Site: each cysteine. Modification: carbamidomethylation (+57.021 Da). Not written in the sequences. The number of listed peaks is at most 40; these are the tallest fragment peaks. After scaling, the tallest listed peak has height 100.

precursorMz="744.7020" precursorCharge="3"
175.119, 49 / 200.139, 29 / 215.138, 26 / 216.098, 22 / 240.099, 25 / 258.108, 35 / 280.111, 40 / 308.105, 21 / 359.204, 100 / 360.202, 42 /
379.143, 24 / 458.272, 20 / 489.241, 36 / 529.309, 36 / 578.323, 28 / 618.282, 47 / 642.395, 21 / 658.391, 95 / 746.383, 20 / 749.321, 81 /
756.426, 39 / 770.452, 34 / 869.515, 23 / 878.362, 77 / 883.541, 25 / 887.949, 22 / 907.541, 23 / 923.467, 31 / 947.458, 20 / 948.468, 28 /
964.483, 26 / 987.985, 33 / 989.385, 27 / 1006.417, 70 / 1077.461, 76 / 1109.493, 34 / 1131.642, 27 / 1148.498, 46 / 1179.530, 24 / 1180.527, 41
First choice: STAKPGLTLSQAAQEMEEANR (confidence 0.99)
Mods: none | Elemental formula: C91H154N28O35S | Theoretical neutral mass: 2231.0852 Da | Error: -0.5 ppm | Intensity explained: 51% | Bond coverage: 11 of 20 | Stretches of unproven order: S1-T8, S10-Q11, A19-N20
Matched peaks: 749.321 is y6; 878.362 is y7; 1077.461 is y9; 1006.417 is y8; 175.119 is y1; 618.282 is y5; 1148.498 is y10; 360.202 is y3; 756.426 is b8; 489.241 is y4; 258.108 is internal QE; 200.139 is internal AK; 578.323 is b12(2+); 989.385 is y8-NH3; 215.138 is internal LT; 240.099 is internal QE-H2O; 869.515 is b9; 216.098 is internal SQ

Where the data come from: Origin (species): Nasonia vitripennis. Proteolysis: trypsin. The spectra were recorded on Q Exactive HF.